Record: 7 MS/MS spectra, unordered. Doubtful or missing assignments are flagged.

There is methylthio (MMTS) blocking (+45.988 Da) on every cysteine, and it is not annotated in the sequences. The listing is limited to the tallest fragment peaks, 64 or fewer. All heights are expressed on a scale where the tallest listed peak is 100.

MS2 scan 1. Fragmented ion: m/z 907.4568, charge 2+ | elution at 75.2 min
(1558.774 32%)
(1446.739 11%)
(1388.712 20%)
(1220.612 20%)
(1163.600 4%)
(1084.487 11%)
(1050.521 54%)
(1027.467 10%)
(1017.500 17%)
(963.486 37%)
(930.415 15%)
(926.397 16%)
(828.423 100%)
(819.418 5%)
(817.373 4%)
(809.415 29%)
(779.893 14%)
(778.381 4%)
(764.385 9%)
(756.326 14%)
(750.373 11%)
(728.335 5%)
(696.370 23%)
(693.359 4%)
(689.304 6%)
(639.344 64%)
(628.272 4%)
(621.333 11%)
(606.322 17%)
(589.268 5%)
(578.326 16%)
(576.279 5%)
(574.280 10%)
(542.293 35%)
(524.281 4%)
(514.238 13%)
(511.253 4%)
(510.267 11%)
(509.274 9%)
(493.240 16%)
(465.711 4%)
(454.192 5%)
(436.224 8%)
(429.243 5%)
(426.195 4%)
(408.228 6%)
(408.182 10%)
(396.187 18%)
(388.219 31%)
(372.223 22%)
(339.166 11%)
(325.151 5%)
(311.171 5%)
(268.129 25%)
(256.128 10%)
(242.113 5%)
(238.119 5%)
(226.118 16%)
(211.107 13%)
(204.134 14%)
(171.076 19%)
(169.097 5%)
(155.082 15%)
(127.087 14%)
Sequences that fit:
1. TGPPGPSGISGPP(+15.99)GPP(+15.99)GPAGK, probability 0.90
Chemical formula: C79H124N22O27 | Share of listed intensity explained: 67% | From protein: Collagen alpha-2(I) chain (COL1A2, P08123) | Protein positions: 795-815 | Observed mass: 1812.899 Da | Order taken from the database: T1-G2, P4-S7, G11-P12, P18-A19, G20-K21
Fragment ions:
(1558.774 32%) = y18
(1446.739 11%) = unassigned
(1388.712 20%) = unassigned
(1220.612 20%) = y14
(1163.600 4%) = y13
(1084.487 11%) = unassigned
(1050.521 54%) = y12
(1027.467 10%) = unassigned
(1017.500 17%) = unassigned
(963.486 37%) = y11
(930.415 15%) = unassigned
(926.397 16%) = unassigned
(828.423 100%) = y19^2+
(819.418 5%) = y19-18^2+
(817.373 4%) = unassigned
(809.415 29%) = y9
(779.893 14%) = y18^2+
(778.381 4%) = unassigned
(764.385 9%) = b9
(756.326 14%) = unassigned
(750.373 11%) = unassigned
(728.335 5%) = unassigned
(696.370 23%) = y8
(693.359 4%) = unassigned
(689.304 6%) = unassigned
(639.344 64%) = y7
(628.272 4%) = unassigned
(621.333 11%) = unassigned
(606.322 17%) = unassigned
(589.268 5%) = unassigned
(578.326 16%) = unassigned
(576.279 5%) = b7-18
(574.280 10%) = unassigned
(542.293 35%) = y6
(524.281 4%) = unassigned
(514.238 13%) = unassigned
(511.253 4%) = unassigned
(510.267 11%) = unassigned
(509.274 9%) = internal-PGPSGI
(493.240 16%) = internal-PPGPSG
(465.711 4%) = unassigned
(454.192 5%) = unassigned
(436.224 8%) = unassigned
(429.243 5%) = y5
(426.195 4%) = unassigned
(408.228 6%) = unassigned
(408.182 10%) = unassigned
(396.187 18%) = internal-PGPSG
(388.219 31%) = unassigned
(372.223 22%) = y4
(339.166 11%) = internal-PGPS
(325.151 5%) = internal-GPP(+15.99)G
(311.171 5%) = unassigned
(268.129 25%) = internal-GPP(+15.99)
(256.128 10%) = b3
(242.113 5%) = internal-GPS
(238.119 5%) = b3-18
(226.118 16%) = internal-GPA
(211.107 13%) = internal-PP(+15.99)
(204.134 14%) = y2
(171.076 19%) = internal-P(+15.99)G
(169.097 5%) = internal-PA
(155.082 15%) = internal-GP
(127.087 14%) = internal-GP-28

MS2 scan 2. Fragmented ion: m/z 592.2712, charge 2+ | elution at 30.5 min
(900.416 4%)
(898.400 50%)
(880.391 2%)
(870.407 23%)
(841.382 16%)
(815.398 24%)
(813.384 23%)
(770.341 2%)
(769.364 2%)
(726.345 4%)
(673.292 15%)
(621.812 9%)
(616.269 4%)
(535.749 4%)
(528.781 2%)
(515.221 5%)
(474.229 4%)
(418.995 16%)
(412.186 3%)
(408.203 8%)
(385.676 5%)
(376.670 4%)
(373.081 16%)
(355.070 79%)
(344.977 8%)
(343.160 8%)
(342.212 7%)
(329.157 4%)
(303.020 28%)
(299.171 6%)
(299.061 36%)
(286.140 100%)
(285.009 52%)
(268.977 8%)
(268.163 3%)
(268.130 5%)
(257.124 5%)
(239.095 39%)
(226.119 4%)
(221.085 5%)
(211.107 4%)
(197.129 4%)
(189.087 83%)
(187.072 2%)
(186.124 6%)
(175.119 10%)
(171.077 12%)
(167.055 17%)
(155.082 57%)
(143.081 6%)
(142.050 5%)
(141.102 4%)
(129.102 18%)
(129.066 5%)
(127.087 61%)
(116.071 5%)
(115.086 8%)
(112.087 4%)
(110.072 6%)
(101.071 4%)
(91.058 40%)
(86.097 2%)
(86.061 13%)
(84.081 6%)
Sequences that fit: not identified
Observed mass: 1182.528 Da

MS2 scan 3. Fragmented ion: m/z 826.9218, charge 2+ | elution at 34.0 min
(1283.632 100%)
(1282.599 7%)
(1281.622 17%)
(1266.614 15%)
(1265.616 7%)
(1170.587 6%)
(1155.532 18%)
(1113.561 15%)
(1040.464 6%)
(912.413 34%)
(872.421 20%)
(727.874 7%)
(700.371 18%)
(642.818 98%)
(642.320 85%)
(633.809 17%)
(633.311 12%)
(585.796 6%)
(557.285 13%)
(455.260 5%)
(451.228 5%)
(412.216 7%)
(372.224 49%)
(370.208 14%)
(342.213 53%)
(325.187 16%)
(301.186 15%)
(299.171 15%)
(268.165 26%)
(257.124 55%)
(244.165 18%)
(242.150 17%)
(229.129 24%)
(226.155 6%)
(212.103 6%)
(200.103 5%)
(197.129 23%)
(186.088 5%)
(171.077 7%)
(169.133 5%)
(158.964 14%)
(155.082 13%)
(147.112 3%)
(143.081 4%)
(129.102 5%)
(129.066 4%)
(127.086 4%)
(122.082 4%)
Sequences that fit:
1. GAAGLP(+15.99)GP(+15.99)KGDRGDAGPK, probability 0.75
2. anything else, probability 0.25
Observed mass: 1651.829 Da
Fragment ions:
(1283.632 100%) = y13
(1282.599 7%) = unassigned
(1281.622 17%) = b14
(1266.614 15%) = y13-17
(1265.616 7%) = y13-18
(1170.587 6%) = y12
(1155.532 18%) = unassigned
(1113.561 15%) = y11
(1040.464 6%) = unassigned
(912.413 34%) = unassigned
(872.421 20%) = y9
(727.874 7%) = unassigned
(700.371 18%) = y7
(642.818 98%) = y13^2+ iso1
(642.320 85%) = y13^2+
(633.809 17%) = y13-17^2+
(633.311 12%) = y13-18^2+
(585.796 6%) = y12^2+
(557.285 13%) = y11^2+
(455.260 5%) = unassigned
(451.228 5%) = unassigned
(412.216 7%) = internal-P(+15.99)GP(+15.99)K
(372.224 49%) = y4
(370.208 14%) = b5
(342.213 53%) = a5
(325.187 16%) = unassigned
(301.186 15%) = y3
(299.171 15%) = internal-GP(+15.99)K
(268.165 26%) = unassigned
(257.124 55%) = b4
(244.165 18%) = y2
(242.150 17%) = internal-P(+15.99)K
(229.129 24%) = a4
(226.155 6%) = y2-18
(212.103 6%) = unassigned
(200.103 5%) = b3
(197.129 23%) = unassigned
(186.088 5%) = unassigned
(171.077 7%) = internal-P(+15.99)G
(169.133 5%) = unassigned
(158.964 14%) = unassigned
(155.082 13%) = internal-GP
(147.112 3%) = y1
(143.081 4%) = internal-AA
(129.102 5%) = y1-18
(129.066 4%) = b2
(127.086 4%) = internal-GP-28
(122.082 4%) = unassigned

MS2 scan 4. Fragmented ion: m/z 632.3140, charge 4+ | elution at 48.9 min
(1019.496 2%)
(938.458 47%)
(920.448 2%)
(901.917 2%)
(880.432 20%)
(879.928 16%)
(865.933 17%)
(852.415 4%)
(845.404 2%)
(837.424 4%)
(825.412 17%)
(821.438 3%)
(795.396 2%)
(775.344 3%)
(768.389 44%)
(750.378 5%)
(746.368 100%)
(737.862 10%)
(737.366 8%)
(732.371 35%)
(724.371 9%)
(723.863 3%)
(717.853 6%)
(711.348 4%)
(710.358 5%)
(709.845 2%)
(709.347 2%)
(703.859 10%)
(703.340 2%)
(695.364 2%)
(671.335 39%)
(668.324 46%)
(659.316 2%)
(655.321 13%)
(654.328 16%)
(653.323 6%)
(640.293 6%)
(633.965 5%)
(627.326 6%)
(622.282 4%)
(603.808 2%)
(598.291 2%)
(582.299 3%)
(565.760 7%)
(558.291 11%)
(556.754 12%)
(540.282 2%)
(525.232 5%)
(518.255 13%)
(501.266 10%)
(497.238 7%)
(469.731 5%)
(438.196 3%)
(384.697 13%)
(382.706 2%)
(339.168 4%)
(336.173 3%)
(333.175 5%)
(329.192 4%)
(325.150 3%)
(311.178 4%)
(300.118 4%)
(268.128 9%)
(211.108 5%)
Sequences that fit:
1. GPRGETGPAGRP(+15.99)GEVGPP(+15.99)GPP(+15.99)GPAGEK, probability 0.75
2. anything else, probability 0.25
Observed mass: 2525.227 Da
Fragment ions:
(1019.496 2%) = b11-17
(938.458 47%) = y10
(920.448 2%) = y10-18
(901.917 2%) = unassigned
(880.432 20%) = b10
(879.928 16%) = b19^2+
(865.933 17%) = unassigned
(852.415 4%) = y18^2+
(845.404 2%) = unassigned
(837.424 4%) = unassigned
(825.412 17%) = y9
(821.438 3%) = unassigned
(795.396 2%) = unassigned
(775.344 3%) = unassigned
(768.389 44%) = y8
(750.378 5%) = y8-18
(746.368 100%) = b16^2+
(737.862 10%) = b16-17^2+
(737.366 8%) = b16-18^2+
(732.371 35%) = unassigned
(724.371 9%) = unassigned
(723.863 3%) = unassigned
(717.853 6%) = b15^2+
(711.348 4%) = unassigned
(710.358 5%) = unassigned
(709.845 2%) = b15-17^2+ iso1
(709.347 2%) = b15-17^2+
(703.859 10%) = unassigned
(703.340 2%) = unassigned
(695.364 2%) = unassigned
(671.335 39%) = y7
(668.324 46%) = b14^2+
(659.316 2%) = b14-18^2+
(655.321 13%) = b7
(654.328 16%) = unassigned
(653.323 6%) = y7-18
(640.293 6%) = unassigned
(633.965 5%) = unassigned
(627.326 6%) = unassigned
(622.282 4%) = unassigned
(603.808 2%) = b13^2+
(598.291 2%) = b6
(582.299 3%) = unassigned
(565.760 7%) = unassigned
(558.291 11%) = y6
(556.754 12%) = unassigned
(540.282 2%) = y6-18
(525.232 5%) = internal-P(+15.99)GPAGE
(518.255 13%) = y11^2+
(501.266 10%) = y5
(497.238 7%) = b5
(469.731 5%) = y10^2+
(438.196 3%) = internal-P(+15.99)GPP(+15.99)G
(384.697 13%) = y8^2+
(382.706 2%) = unassigned
(339.168 4%) = internal-P(+15.99)GPA
(336.173 3%) = y7^2+
(333.175 5%) = y3
(329.192 4%) = unassigned
(325.150 3%) = internal-GPP(+15.99)G
(311.178 4%) = b3
(300.118 4%) = internal-P(+15.99)GE
(268.128 9%) = internal-GPP(+15.99)
(211.108 5%) = internal-PP(+15.99)

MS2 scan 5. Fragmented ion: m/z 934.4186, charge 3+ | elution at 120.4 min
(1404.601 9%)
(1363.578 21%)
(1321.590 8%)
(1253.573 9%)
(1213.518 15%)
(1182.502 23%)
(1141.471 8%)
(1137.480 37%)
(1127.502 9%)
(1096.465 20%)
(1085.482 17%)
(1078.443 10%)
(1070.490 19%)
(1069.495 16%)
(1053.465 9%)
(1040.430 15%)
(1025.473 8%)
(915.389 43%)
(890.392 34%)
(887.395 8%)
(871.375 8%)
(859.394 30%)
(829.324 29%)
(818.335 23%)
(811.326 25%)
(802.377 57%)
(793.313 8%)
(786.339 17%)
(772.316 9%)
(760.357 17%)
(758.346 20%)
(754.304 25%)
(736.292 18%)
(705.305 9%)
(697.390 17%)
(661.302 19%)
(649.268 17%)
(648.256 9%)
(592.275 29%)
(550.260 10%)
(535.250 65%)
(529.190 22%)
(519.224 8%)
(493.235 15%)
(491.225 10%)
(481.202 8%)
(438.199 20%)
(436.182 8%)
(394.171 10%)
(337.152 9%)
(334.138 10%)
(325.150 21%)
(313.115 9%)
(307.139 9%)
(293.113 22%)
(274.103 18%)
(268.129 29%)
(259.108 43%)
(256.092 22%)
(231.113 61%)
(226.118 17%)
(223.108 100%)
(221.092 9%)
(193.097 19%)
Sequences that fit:
1. FGIGDGNLQYYLYN(+0.98)WKCPSMGAEK, probability 0.15
2. FGIGDGN(+0.98)LQYYLYNWKCPSMGAEK, probability 0.15
3. anything else, probability 0.70
Observed mass: 2800.234 Da
Fragment ions (top candidate):
(1404.601 9%) = unassigned
(1363.578 21%) = unassigned
(1321.590 8%) = unassigned
(1253.573 9%) = unassigned
(1213.518 15%) = unassigned
(1182.502 23%) = y10
(1141.471 8%) = unassigned
(1137.480 37%) = unassigned
(1127.502 9%) = unassigned
(1096.465 20%) = unassigned
(1085.482 17%) = unassigned
(1078.443 10%) = unassigned
(1070.490 19%) = unassigned
(1069.495 16%) = unassigned
(1053.465 9%) = unassigned
(1040.430 15%) = unassigned
(1025.473 8%) = unassigned
(915.389 43%) = unassigned
(890.392 34%) = unassigned
(887.395 8%) = unassigned
(871.375 8%) = unassigned
(859.394 30%) = unassigned
(829.324 29%) = unassigned
(818.335 23%) = unassigned
(811.326 25%) = unassigned
(802.377 57%) = unassigned
(793.313 8%) = unassigned
(786.339 17%) = unassigned
(772.316 9%) = unassigned
(760.357 17%) = unassigned
(758.346 20%) = unassigned
(754.304 25%) = unassigned
(736.292 18%) = unassigned
(705.305 9%) = unassigned
(697.390 17%) = unassigned
(661.302 19%) = unassigned
(649.268 17%) = y11^2+
(648.256 9%) = unassigned
(592.275 29%) = unassigned
(550.260 10%) = unassigned
(535.250 65%) = y5
(529.190 22%) = unassigned
(519.224 8%) = unassigned
(493.235 15%) = unassigned
(491.225 10%) = unassigned
(481.202 8%) = unassigned
(438.199 20%) = unassigned
(436.182 8%) = unassigned
(394.171 10%) = unassigned
(337.152 9%) = unassigned
(334.138 10%) = unassigned
(325.150 21%) = unassigned
(313.115 9%) = unassigned
(307.139 9%) = unassigned
(293.113 22%) = unassigned
(274.103 18%) = unassigned
(268.129 29%) = y5^2+
(259.108 43%) = unassigned
(256.092 22%) = unassigned
(231.113 61%) = unassigned
(226.118 17%) = unassigned
(223.108 100%) = unassigned
(221.092 9%) = unassigned
(193.097 19%) = unassigned

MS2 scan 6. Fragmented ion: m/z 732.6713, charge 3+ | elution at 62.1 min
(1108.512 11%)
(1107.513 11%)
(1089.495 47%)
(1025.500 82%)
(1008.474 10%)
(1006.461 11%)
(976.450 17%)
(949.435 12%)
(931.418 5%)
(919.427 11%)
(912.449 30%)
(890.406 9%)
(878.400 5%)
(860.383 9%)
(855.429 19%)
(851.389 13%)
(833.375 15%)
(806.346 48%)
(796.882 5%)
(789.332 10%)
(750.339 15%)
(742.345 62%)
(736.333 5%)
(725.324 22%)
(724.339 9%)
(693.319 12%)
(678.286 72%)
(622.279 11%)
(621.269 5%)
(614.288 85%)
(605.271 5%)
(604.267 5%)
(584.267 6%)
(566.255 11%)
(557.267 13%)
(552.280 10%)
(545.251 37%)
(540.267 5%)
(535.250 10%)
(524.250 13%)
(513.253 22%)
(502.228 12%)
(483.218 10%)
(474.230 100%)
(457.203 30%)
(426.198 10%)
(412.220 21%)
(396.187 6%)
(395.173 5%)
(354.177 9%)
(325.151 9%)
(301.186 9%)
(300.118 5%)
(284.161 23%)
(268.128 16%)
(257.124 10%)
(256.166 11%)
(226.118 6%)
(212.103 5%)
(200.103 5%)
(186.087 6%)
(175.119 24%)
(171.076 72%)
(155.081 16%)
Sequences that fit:
1. GAAGPP(+15.99)GP(+15.99)P(+15.99)GAAGTP(+15.99)GLQGM(+15.99)P(+15.99)GER, probability 0.65
2. GAAGP(+15.99)P(+15.99)GPP(+15.99)GAAGTP(+15.99)GLQGM(+15.99)P(+15.99)GER, probability 0.05
3. anything else, probability 0.30
The site of the modification is ambiguous.
Observed mass: 2194.992 Da
Fragment ions (top candidate):
(1108.512 11%) = b14 iso1
(1107.513 11%) = b14
(1089.495 47%) = y10
(1025.500 82%) = y10-64
(1008.474 10%) = unassigned
(1006.461 11%) = b13
(976.450 17%) = y9
(949.435 12%) = b12
(931.418 5%) = b12-18
(919.427 11%) = y8
(912.449 30%) = y9-64
(890.406 9%) = unassigned
(878.400 5%) = b11
(860.383 9%) = b11-18
(855.429 19%) = y8-64
(851.389 13%) = unassigned
(833.375 15%) = unassigned
(806.346 48%) = y7
(796.882 5%) = unassigned
(789.332 10%) = unassigned
(750.339 15%) = b9
(742.345 62%) = y7-64
(736.333 5%) = unassigned
(725.324 22%) = unassigned
(724.339 9%) = unassigned
(693.319 12%) = unassigned
(678.286 72%) = y6
(622.279 11%) = unassigned
(621.269 5%) = y5
(614.288 85%) = y6-64
(605.271 5%) = unassigned
(604.267 5%) = unassigned
(584.267 6%) = unassigned
(566.255 11%) = unassigned
(557.267 13%) = y5-64
(552.280 10%) = unassigned
(545.251 37%) = y10^2+
(540.267 5%) = unassigned
(535.250 10%) = unassigned
(524.250 13%) = b7
(513.253 22%) = y10-64^2+
(502.228 12%) = unassigned
(483.218 10%) = internal-P(+15.99)P(+15.99)GAAG
(474.230 100%) = y4
(457.203 30%) = y4-17
(426.198 10%) = internal-P(+15.99)P(+15.99)GAA
(412.220 21%) = internal-P(+15.99)GLQ
(396.187 6%) = unassigned
(395.173 5%) = unassigned
(354.177 9%) = b5
(325.151 9%) = internal-GPP(+15.99)G
(301.186 9%) = unassigned
(300.118 5%) = internal-P(+15.99)GE
(284.161 23%) = internal-P(+15.99)GL
(268.128 16%) = internal-GPP(+15.99)
(257.124 10%) = b4
(256.166 11%) = unassigned
(226.118 6%) = internal-AGP
(212.103 5%) = unassigned
(200.103 5%) = b3
(186.087 6%) = internal-QG
(175.119 24%) = y1
(171.076 72%) = internal-P(+15.99)G
(155.081 16%) = internal-GP

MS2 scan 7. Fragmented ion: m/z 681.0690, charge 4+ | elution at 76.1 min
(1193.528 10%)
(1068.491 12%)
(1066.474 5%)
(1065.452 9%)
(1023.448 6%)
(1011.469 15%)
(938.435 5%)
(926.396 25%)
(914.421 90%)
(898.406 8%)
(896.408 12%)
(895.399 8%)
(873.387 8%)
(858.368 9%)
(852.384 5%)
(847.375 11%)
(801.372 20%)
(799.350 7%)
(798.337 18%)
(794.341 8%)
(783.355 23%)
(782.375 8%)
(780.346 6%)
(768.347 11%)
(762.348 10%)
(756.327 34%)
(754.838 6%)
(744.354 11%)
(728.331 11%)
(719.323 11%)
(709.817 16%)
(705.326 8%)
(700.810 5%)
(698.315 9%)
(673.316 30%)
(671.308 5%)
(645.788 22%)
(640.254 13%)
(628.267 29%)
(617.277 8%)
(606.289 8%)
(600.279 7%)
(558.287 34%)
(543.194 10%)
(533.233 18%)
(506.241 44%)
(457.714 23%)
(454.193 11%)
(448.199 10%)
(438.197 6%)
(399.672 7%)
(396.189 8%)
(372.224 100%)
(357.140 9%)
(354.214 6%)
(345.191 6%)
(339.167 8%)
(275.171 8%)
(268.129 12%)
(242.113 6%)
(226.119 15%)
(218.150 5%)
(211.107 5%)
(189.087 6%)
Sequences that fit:
1. GFSGLQGPP(+15.99)GPP(+15.99)GSPGEQGPSGASGP(+15.99)AGP(+15.99)R, probability 0.25
2. anything else, probability 0.75
Observed mass: 2720.247 Da
Fragment ions:
(1193.528 10%) = unassigned
(1068.491 12%) = unassigned
(1066.474 5%) = y24^2+
(1065.452 9%) = unassigned
(1023.448 6%) = unassigned
(1011.469 15%) = b11
(938.435 5%) = unassigned
(926.396 25%) = unassigned
(914.421 90%) = b10
(898.406 8%) = unassigned
(896.408 12%) = b10-18
(895.399 8%) = y20-18^2+
(873.387 8%) = unassigned
(858.368 9%) = unassigned
(852.384 5%) = unassigned
(847.375 11%) = unassigned
(801.372 20%) = y9
(799.350 7%) = y18^2+
(798.337 18%) = unassigned
(794.341 8%) = unassigned
(783.355 23%) = y9-18
(782.375 8%) = unassigned
(780.346 6%) = unassigned
(768.347 11%) = unassigned
(762.348 10%) = unassigned
(756.327 34%) = unassigned
(754.838 6%) = unassigned
(744.354 11%) = b8
(728.331 11%) = unassigned
(719.323 11%) = unassigned
(709.817 16%) = unassigned
(705.326 8%) = unassigned
(700.810 5%) = unassigned
(698.315 9%) = unassigned
(673.316 30%) = y7
(671.308 5%) = unassigned
(645.788 22%) = unassigned
(640.254 13%) = unassigned
(628.267 29%) = unassigned
(617.277 8%) = unassigned
(606.289 8%) = unassigned
(600.279 7%) = unassigned
(558.287 34%) = unassigned
(543.194 10%) = unassigned
(533.233 18%) = unassigned
(506.241 44%) = unassigned
(457.714 23%) = unassigned
(454.193 11%) = unassigned
(448.199 10%) = unassigned
(438.197 6%) = unassigned
(399.672 7%) = unassigned
(396.189 8%) = unassigned
(372.224 100%) = unassigned
(357.140 9%) = unassigned
(354.214 6%) = unassigned
(345.191 6%) = unassigned
(339.167 8%) = unassigned
(275.171 8%) = unassigned
(268.129 12%) = unassigned
(242.113 6%) = unassigned
(226.119 15%) = unassigned
(218.150 5%) = unassigned
(211.107 5%) = unassigned
(189.087 6%) = unassigned

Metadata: Source species: Homo sapiens. Experimental condition: material: nuclear extract of leukemia cells; treatment: IgG control pull-down; extract: BRD4 immunopurification, on-bead digest. The protein sample was treated with trypsin for digestion. The fragmentation method was HCD, and the measurements were made on Q Exactive.